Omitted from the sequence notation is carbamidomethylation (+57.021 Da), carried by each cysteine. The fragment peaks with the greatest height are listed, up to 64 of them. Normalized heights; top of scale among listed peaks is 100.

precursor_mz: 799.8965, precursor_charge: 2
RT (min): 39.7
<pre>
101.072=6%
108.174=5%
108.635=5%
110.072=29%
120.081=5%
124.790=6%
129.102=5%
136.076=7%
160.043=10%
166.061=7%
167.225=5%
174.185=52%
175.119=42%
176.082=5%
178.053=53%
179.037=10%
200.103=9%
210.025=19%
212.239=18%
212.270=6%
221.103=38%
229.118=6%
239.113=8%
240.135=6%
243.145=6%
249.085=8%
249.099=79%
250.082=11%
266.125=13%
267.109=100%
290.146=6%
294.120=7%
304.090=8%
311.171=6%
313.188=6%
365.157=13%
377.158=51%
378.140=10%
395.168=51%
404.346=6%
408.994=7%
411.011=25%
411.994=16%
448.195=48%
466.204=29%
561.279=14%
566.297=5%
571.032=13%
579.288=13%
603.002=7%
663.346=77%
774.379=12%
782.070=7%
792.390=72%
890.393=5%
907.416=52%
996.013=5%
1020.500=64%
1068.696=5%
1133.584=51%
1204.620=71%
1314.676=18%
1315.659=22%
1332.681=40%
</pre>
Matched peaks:
b2 267.109
b2-H2O 249.099
y5 663.346
y6 792.390
y10 1204.620
y8 1020.500
y7 907.416
b3 395.168
b3-H2O 377.158
y9 1133.584
b4-H2O 448.195
y1 175.119
y11 1332.681
immonium H 110.072
b4 466.204
y11-NH3 1315.659
y11-H2O 1314.676
b5-H2O 561.279
b5 579.288
int(HQ) 266.125
y6-H2O 774.379
b3-NH3 378.140
int(QA) 200.103
a2 239.113
immonium Y 136.076
immonium Q 101.072
int(QAL) 313.188
y2 290.146
int(LD) 229.118
y7-NH3 890.393
y4 566.297
Possible identities:
1) EHQALLDEPYLDR [near certain, 99%]
Theoretical neutral mass: 1597.7736 Da
Bonds covered: 10 of 12
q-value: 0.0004
Species: Homo sapiens
Observed mass: 1597.778 Da
Residues whose order the peaks leave open: E1-H2, Y10-L11

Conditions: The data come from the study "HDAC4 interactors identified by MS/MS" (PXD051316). Species sampled: Homo sapiens. The proteins underwent trypsin digestion. The experiment used HCD for fragmentation.